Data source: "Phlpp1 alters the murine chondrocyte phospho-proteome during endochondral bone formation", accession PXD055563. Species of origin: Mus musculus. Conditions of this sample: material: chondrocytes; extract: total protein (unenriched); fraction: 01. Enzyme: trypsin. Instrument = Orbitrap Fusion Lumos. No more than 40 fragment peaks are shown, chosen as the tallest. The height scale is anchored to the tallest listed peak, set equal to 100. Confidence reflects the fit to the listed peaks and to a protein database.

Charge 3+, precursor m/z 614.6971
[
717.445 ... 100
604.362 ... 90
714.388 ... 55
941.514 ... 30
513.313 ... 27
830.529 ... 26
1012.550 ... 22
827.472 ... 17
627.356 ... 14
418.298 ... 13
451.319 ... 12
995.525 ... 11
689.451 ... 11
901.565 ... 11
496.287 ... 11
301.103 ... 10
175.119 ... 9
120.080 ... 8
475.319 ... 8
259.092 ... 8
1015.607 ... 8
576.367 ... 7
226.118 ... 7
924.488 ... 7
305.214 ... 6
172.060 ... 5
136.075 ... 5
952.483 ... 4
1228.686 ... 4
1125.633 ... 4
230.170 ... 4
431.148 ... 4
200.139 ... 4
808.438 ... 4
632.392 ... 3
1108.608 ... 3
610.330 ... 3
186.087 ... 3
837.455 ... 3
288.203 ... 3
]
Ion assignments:
m/z 175.119: y1
m/z 186.087: AN internal
m/z 226.118: PQ internal
m/z 288.203: y2
m/z 305.214: whole tag
m/z 418.298: b1
m/z 475.319: b2
m/z 496.287: y4-NH3
m/z 513.313: y4
m/z 576.367: a3
m/z 604.362: b3
m/z 610.330: y5-NH3
m/z 627.356: y5
m/z 689.451: a4
m/z 714.388: y6
m/z 717.445: b4
m/z 827.472: y7
m/z 830.529: b5
m/z 901.565: b6
m/z 924.488: y8-NH3
m/z 941.514: y8
m/z 995.525: y9-NH3
m/z 1012.550: y9
m/z 1015.607: b7
m/z 1108.608: y10-NH3
m/z 1125.633: y10
Top hit: (+304.21)-LGEILANLSNPQLR
Probability: 99%
Chemical formula: C75[13C]7H141N21[15N]2O24 | Calculated monoisotopic mass: 1841.0695 Da | Bond coverage: 12 of 13 | Source protein: Mediator of RNA polymerase II transcription subunit 24 (Med24, Q99K74) | Protein positions: 199-212 | Protein's organism: Mus musculus | Residues the ladder does not order: P11-Q12